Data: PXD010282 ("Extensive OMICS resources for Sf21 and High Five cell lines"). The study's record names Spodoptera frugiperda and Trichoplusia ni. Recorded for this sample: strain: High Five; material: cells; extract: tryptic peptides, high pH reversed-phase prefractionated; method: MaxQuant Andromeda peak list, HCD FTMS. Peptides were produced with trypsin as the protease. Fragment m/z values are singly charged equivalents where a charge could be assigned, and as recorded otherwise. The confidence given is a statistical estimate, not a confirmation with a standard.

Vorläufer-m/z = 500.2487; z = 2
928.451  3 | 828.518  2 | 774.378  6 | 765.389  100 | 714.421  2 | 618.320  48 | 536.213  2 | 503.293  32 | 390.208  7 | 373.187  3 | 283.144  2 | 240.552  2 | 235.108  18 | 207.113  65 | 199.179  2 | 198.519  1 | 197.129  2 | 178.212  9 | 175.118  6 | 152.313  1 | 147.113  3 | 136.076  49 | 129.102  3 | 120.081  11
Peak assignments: y1 +R at 175.118 | y3 +NT at 390.208 | y4 +L at 503.293 | y5 +D at 618.320 | y6 +F at 765.389 | y7 +Y at 928.451 | b2 +AY at 235.108 | y3-NH3 at 373.187 | a2 at 207.113 | immonium F at 120.081 | immonium Y at 136.076
Interpretation: AYFDLNTR (confidence 0.99)
Mods: none | Calculated monoisotopic mass: 998.4821 Da | Backbone bonds with an ion: 6 of 7 | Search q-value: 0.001 | Neutral mass: 998.483 Da | Order not fixed by the main ion series: N6-T7